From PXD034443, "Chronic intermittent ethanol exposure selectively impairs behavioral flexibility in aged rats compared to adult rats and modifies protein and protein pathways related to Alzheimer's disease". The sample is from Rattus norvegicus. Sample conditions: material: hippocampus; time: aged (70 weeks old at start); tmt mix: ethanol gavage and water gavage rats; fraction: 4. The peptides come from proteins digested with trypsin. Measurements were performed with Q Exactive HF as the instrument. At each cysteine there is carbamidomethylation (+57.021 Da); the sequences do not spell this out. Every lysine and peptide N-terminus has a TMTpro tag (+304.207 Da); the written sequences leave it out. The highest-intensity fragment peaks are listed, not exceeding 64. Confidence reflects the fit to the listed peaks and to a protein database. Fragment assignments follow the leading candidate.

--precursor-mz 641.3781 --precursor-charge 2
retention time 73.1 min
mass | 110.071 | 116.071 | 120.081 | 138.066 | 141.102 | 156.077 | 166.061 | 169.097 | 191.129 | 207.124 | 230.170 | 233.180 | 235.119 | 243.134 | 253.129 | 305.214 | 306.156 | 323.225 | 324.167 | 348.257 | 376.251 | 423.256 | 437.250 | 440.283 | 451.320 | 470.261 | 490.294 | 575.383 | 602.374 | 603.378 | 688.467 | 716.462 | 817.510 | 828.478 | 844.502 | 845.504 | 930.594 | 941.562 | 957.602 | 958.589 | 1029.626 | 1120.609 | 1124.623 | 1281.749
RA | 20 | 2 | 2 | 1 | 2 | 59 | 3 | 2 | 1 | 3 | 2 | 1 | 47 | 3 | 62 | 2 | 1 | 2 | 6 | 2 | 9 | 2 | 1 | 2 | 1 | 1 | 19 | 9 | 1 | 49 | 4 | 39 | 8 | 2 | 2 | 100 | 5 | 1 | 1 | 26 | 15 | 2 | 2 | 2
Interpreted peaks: H immonium 110.071, y1-H2O 138.066, int AP-CO 141.102, y1 156.077, int AP 169.097, y2-H2O 235.119, int LE 243.134, y2 253.129, cleaved tag 305.214, y3-H2O 306.156, y3 324.167, a1 348.257, b1 376.251, y4 437.250, int NLLE 470.261, b2 490.294, a3 575.383, b3 603.378, a4 688.467, b4 716.462, a5 817.510, b5-NH3 828.478, b5 845.504, a6 930.594, b6-NH3 941.562, b6 958.589, b7 1029.626, precursor 1281.749
Peptide: ANLLEIAPH - 0.99
Modifications: only the fixed ones; Backbone bonds with an ion: 8 of 8; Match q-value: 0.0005; Termini: one end was not made by the enzyme; Residues the ladder does not order: none